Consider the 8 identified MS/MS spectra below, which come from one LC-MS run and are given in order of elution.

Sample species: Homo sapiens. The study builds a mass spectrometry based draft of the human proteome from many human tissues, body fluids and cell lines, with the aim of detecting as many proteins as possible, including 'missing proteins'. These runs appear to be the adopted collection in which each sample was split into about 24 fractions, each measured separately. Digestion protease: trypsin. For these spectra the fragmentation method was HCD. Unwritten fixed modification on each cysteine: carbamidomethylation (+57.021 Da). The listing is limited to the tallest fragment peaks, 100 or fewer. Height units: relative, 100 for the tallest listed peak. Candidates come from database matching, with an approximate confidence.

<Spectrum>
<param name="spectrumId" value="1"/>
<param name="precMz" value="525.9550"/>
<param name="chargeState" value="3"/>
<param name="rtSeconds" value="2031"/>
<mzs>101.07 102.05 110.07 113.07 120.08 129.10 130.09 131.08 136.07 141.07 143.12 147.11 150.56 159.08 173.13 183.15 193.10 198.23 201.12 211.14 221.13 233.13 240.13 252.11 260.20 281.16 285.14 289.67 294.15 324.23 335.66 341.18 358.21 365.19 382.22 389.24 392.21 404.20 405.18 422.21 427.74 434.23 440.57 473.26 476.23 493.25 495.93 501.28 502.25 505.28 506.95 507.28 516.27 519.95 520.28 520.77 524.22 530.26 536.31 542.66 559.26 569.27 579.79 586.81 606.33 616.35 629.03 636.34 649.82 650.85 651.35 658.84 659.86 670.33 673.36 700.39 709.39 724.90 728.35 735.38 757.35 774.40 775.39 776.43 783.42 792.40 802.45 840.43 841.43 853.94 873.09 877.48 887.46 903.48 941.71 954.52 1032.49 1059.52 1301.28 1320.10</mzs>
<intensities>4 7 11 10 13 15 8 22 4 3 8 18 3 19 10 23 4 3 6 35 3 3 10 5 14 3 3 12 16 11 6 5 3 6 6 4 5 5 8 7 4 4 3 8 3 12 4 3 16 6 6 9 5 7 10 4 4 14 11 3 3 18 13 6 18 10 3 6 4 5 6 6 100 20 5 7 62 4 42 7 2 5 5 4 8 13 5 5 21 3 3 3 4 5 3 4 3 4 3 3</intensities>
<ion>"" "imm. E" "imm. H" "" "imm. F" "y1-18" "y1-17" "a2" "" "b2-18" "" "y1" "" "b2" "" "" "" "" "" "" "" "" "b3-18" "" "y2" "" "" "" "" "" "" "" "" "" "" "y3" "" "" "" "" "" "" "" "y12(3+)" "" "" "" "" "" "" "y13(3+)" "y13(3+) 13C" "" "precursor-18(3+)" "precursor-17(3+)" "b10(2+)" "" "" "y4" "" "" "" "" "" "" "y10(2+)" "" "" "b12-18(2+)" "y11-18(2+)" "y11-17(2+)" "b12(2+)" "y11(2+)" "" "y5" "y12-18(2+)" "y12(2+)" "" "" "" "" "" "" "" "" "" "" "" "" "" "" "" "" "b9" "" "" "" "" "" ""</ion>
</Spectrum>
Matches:
- GTVSSRITTHFELK | 99%
Calculated mass: 1574.8417 Da; Error: +1.0 ppm; Protein match: GTP:AMP phosphotransferase AK3, mitochondrial (AK3, Q9UIJ7); Protein's organism: Homo sapiens; Order not shown by the fragments: S5-T9
Likely co-fragmented peptide: PLLPEPEEK [z=2] - 211.14 -> b2, 324.23 -> b3, 502.25 -> y4, 728.35 -> y6, 841.43 -> y7, 954.52 -> y8

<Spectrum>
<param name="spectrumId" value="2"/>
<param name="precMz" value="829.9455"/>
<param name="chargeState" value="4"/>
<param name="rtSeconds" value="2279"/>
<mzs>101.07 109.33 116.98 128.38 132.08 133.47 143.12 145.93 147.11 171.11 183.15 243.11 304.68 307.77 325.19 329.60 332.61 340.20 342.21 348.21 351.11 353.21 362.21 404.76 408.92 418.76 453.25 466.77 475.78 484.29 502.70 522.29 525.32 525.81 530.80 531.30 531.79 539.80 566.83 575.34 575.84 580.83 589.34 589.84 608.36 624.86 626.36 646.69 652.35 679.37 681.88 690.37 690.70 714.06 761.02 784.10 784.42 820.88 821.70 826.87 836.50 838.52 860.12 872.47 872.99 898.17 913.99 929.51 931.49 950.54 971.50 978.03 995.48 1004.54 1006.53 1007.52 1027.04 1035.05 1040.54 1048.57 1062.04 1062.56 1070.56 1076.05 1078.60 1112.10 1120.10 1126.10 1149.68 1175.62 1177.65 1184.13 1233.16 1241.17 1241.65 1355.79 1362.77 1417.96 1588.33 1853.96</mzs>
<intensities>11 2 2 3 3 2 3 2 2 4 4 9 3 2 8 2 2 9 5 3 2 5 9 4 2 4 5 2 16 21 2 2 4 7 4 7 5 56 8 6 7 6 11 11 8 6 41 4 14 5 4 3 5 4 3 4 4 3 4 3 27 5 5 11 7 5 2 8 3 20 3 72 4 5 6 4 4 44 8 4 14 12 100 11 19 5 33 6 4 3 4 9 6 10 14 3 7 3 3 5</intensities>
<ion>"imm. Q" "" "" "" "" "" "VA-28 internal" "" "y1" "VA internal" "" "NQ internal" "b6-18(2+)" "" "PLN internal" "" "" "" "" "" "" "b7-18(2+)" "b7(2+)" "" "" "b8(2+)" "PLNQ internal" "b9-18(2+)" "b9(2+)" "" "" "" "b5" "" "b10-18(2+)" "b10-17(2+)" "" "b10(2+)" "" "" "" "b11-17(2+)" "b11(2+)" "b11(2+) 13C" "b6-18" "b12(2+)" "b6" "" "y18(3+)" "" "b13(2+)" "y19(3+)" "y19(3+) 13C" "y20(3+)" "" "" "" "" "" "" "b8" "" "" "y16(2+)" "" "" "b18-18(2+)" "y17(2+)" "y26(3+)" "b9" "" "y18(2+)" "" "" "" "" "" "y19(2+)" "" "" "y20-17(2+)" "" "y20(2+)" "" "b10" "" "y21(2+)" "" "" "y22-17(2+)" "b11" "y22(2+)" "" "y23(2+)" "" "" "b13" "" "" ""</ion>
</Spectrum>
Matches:
- PRTVATPLNQVANPNSAIFGGARPREEVVQK | 90%
Calculated mass: 3315.7800 Da; Error: -8.2 ppm; Protein match: Eukaryotic translation initiation factor 4H (EIF4H, Q15056); Protein's organism: Homo sapiens; Order not shown by the fragments: P1-A5, S16-Q30

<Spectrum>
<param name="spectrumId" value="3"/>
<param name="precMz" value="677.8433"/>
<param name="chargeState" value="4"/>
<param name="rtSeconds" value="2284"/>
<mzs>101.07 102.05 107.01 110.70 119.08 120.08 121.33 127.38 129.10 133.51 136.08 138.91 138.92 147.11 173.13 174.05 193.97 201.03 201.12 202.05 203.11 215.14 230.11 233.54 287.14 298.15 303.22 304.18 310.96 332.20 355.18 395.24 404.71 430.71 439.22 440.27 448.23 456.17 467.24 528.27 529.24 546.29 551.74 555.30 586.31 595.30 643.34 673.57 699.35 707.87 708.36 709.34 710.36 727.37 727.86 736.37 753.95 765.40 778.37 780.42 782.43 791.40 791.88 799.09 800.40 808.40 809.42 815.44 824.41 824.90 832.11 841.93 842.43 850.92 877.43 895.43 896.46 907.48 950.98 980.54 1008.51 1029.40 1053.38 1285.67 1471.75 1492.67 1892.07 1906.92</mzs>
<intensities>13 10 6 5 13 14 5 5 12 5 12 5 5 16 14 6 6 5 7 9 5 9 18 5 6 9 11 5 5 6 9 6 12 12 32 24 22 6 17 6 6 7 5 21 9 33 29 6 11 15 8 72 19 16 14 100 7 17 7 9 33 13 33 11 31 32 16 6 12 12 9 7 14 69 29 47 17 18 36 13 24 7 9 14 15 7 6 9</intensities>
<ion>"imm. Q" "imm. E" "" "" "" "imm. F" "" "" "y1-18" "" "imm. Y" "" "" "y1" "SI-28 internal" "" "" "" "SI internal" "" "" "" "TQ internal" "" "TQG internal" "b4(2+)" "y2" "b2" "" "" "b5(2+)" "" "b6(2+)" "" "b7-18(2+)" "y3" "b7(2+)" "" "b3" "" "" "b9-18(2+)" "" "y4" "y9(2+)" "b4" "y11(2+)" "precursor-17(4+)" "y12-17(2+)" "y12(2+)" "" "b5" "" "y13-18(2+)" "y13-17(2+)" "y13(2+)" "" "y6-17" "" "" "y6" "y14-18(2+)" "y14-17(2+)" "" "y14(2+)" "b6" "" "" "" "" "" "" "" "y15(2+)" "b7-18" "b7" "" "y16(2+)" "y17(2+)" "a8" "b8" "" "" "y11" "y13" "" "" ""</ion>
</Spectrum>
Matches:
- RFYQNVSITQGEGGFEINLDHRK | 99%
Calculated mass: 2707.3467 Da; Error: -0.9 ppm; Protein match: ATP synthase mitochondrial F1 complex assembly factor 2 (ATPAF2, Q8N5M1); Protein's organism: Homo sapiens; Order not shown by the fragments: R1-F2, F15-I17, N18-L19

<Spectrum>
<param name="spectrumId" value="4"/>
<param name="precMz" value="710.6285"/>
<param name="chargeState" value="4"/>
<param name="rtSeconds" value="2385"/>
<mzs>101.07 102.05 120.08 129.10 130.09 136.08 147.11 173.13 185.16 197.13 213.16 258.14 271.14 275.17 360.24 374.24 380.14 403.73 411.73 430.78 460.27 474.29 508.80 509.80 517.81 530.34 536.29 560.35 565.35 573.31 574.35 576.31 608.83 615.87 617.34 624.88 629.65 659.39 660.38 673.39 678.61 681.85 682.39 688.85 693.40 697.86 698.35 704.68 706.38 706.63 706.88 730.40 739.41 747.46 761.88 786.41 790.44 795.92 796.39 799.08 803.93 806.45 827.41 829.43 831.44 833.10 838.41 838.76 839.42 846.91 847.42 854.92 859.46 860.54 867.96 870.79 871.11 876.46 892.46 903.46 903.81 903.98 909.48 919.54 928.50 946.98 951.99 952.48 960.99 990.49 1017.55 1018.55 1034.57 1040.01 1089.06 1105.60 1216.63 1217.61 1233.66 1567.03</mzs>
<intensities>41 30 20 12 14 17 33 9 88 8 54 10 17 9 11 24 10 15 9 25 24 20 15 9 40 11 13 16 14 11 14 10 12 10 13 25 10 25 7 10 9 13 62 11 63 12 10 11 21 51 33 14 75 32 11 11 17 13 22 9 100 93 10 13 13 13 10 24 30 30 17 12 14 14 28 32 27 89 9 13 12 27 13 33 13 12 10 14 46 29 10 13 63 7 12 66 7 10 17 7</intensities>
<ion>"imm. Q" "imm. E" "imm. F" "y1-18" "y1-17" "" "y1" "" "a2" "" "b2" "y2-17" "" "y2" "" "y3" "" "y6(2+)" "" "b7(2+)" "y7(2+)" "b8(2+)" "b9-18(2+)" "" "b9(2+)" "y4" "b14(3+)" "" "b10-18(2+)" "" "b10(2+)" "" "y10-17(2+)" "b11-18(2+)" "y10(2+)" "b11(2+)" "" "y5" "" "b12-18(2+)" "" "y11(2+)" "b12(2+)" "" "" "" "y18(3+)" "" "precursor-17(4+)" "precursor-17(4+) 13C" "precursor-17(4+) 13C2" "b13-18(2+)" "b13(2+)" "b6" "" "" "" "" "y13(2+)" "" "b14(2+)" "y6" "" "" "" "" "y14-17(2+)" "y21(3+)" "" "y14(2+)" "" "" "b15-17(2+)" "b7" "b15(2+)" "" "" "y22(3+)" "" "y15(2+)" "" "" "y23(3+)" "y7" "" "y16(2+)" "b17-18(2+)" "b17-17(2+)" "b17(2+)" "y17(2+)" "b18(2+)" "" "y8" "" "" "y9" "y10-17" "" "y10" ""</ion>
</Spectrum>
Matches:
- LVIQRHLSSLTDNEQADIFERVQK | 99%
Calculated mass: 2838.4988 Da; Error: -4.9 ppm; Protein match: TBC1 domain family member 4 (TBC1D4, O60343); Protein's organism: Homo sapiens; Order not shown by the fragments: Q4-H6

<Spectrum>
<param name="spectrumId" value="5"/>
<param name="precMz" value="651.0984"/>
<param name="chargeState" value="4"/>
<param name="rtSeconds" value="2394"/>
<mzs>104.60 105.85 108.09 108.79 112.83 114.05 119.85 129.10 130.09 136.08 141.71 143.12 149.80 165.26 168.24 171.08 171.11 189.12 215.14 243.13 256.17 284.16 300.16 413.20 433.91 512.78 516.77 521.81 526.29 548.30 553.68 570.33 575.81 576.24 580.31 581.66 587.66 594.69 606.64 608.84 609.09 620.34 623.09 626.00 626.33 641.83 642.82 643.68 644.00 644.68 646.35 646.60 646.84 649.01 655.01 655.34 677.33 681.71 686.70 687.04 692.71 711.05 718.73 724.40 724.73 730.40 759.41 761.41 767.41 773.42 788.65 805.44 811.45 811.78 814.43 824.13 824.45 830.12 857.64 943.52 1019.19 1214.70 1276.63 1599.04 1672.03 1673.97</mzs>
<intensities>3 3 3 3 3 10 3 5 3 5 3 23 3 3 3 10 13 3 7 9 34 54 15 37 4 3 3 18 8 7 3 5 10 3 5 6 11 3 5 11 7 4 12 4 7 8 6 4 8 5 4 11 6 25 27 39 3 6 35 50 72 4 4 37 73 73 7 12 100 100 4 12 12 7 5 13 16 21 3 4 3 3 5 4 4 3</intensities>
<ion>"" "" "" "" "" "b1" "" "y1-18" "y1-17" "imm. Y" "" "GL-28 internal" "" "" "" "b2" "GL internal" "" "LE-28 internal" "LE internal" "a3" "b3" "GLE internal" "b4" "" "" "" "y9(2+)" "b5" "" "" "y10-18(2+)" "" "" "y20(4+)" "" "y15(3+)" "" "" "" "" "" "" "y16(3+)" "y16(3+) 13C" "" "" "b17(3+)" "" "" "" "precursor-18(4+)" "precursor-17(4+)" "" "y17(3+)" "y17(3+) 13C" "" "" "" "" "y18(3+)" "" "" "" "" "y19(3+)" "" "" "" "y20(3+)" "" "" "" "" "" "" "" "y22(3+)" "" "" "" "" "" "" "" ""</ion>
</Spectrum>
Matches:
- [+42.0106]-AGLELLSDQGYRVDGRRAGELRK | 90%
Calculated mass: 2600.3783 Da; Error: -5.3 ppm; Protein match: Exosome complex component RRP41 (EXOSC4, Q9NPD3); Protein's organism: Homo sapiens; Order not shown by the fragments: Q9-D14, G15-R17, A18-K23

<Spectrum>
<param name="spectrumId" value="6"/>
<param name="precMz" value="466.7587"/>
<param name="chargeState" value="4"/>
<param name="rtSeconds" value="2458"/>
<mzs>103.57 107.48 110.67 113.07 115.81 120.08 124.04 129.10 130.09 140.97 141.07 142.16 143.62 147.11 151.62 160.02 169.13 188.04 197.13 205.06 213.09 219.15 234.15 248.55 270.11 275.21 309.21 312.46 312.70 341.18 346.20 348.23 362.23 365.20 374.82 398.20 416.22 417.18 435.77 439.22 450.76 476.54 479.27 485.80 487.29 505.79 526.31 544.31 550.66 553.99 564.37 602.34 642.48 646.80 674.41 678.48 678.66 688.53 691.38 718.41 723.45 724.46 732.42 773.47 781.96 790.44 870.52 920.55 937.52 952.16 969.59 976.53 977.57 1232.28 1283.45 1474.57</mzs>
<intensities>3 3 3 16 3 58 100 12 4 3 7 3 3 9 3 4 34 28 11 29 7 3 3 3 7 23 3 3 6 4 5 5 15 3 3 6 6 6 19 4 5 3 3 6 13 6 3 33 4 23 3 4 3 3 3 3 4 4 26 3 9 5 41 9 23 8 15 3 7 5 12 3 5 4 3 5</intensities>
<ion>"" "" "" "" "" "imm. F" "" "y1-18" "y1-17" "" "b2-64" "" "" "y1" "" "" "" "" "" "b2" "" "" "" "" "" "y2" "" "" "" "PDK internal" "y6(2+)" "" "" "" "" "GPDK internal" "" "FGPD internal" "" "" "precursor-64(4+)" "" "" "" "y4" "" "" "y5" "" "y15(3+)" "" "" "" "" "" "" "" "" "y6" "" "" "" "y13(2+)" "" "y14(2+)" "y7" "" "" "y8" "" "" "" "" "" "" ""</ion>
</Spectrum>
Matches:
- GM[+15.9949]PVTARVVFVFGPDKK | 99%
Calculated mass: 1863.0077 Da; Error: -1.1 ppm; Protein match: Peroxiredoxin-6 (PRDX6, P30041); Protein's organism: Homo sapiens; Order not shown by the fragments: G1-M2, T5-V9, P14-D15

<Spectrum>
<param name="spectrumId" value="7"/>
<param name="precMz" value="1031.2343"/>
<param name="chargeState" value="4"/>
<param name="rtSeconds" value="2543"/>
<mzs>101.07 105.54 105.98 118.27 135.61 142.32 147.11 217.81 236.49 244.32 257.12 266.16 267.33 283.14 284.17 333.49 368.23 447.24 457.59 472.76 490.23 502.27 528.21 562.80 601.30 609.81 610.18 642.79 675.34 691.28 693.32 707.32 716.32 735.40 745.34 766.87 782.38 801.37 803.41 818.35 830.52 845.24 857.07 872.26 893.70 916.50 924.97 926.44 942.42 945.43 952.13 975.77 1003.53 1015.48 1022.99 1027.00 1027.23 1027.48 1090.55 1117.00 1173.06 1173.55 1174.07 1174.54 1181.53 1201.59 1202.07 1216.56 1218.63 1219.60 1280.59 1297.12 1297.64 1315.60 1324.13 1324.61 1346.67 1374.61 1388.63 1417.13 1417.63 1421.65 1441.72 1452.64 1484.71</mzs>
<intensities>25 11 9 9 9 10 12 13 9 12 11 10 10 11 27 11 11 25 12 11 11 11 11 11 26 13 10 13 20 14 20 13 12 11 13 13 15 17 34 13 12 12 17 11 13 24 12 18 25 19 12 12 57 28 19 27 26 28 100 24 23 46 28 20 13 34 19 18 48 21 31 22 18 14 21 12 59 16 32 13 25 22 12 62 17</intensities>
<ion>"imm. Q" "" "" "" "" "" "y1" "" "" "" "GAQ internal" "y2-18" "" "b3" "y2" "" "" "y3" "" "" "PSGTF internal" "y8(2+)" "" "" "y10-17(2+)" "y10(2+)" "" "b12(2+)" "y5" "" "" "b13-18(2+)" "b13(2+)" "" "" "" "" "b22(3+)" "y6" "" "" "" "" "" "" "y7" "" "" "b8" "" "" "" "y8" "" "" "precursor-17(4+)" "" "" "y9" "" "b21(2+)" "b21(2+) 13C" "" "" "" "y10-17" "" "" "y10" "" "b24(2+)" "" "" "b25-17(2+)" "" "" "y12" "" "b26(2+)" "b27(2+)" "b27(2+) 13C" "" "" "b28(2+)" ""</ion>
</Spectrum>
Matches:
- GPQLFHM[+15.9949]DPSGTFVQCDARAIGSASEGAQSSLQEVYHK | 90%
Calculated mass: 4120.9007 Da; Error: +1.8 ppm; Protein match: Proteasome subunit alpha type-5 (PSMA5, P28066); Protein's organism: Homo sapiens; Order not shown by the fragments: G1-Q3, L4-D8, P9-T12, V14-I21, S23-A24, S25-E26, E34-V35

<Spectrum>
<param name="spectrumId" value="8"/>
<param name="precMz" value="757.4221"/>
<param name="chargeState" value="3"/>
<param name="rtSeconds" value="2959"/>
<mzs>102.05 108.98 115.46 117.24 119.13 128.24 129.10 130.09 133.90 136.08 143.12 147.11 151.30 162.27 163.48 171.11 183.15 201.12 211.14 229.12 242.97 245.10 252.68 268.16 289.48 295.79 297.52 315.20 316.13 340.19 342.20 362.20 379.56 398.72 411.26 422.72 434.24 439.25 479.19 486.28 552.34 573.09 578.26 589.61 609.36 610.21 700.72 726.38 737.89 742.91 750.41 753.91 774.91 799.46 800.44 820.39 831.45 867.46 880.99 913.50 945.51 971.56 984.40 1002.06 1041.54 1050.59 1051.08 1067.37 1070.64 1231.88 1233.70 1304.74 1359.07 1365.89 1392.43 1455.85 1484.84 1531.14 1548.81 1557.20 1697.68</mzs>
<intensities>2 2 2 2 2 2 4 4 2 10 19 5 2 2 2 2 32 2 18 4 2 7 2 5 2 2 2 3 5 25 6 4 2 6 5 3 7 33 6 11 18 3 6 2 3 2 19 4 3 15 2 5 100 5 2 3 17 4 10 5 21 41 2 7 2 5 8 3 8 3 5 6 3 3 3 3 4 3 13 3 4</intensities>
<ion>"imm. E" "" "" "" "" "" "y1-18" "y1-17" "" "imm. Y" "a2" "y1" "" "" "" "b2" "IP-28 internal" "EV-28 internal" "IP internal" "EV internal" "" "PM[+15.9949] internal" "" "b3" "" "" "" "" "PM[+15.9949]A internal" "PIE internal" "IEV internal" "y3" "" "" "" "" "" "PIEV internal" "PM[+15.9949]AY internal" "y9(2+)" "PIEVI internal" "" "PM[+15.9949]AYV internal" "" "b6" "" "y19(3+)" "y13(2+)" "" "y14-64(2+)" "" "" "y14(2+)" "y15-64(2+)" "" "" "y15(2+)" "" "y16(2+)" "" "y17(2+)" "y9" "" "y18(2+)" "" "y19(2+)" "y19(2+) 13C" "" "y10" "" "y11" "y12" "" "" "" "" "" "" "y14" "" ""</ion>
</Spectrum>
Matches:
- GIPIEVIPM[+15.9949]AYVPVSRAVSQK | 99%
Calculated mass: 2269.2504 Da; Error: -2.6 ppm; Protein match: Ribose-5-phosphate isomerase (RPIA, P49247); Protein's organism: Homo sapiens; Order not shown by the fragments: G1-I2, P13-V18, S19-Q20